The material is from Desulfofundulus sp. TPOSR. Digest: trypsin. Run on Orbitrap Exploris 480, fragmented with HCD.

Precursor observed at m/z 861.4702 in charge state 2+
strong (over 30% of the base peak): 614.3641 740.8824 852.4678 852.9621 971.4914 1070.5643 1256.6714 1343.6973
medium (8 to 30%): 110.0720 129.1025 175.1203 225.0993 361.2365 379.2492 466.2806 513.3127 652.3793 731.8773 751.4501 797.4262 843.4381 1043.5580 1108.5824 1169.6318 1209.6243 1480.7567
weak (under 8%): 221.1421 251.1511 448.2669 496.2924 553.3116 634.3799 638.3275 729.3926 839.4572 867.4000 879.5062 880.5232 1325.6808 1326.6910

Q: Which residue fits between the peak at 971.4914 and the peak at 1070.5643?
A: The match is valine (V): gap 99.0729, residue mass 99.0684.

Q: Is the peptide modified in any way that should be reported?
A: Negative.

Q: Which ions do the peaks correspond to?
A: 110.0720 [Imm-H]; 175.1203 [y1+]; 225.0993 [HS internal]; 251.1511 [LH internal]; 361.2365 [b3-H2O+]; 379.2492 [b3+]; 448.2669 [b4-H2O+]; 466.2806 [b4+]; 496.2924 [y4-NH3+]; 513.3127 [y4+]; 553.3116 [b5+]; 614.3641 [y5+]; 652.3793 [b6+]; 729.3926 [y6+]; 731.8773 [y13-H2O++]; 740.8824 [y13++]; 751.4501 [b7+]; 797.4262 [y14++]; 843.4381 [y7+]; 852.4678 [precursor-H2O++]; 852.9621 [precursor-NH3++]; 879.5062 [b8+]; 971.4914 [y8+]; 1070.5643 [y9+]; 1108.5824 [b10+]; 1169.6318 [y10+]; 1209.6243 [b11+]; 1256.6714 [y11+]; 1325.6808 [y12-H2O+]; 1326.6910 [y12-H2O+ iso1]; 1343.6973 [y12+]; 1480.7567 [y13+]

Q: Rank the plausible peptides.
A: KLHSSVVQNDTPQIR
Probability: 0.99
Also possible: none

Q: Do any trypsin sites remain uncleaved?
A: The chain stayed uncut after K1, which makes 1.

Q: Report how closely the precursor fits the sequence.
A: A theoretical m/z of 861.4683 puts the error at +2.2 ppm.

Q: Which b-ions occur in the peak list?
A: b3, b4, b5, b6, b7, b8, b10 and b11.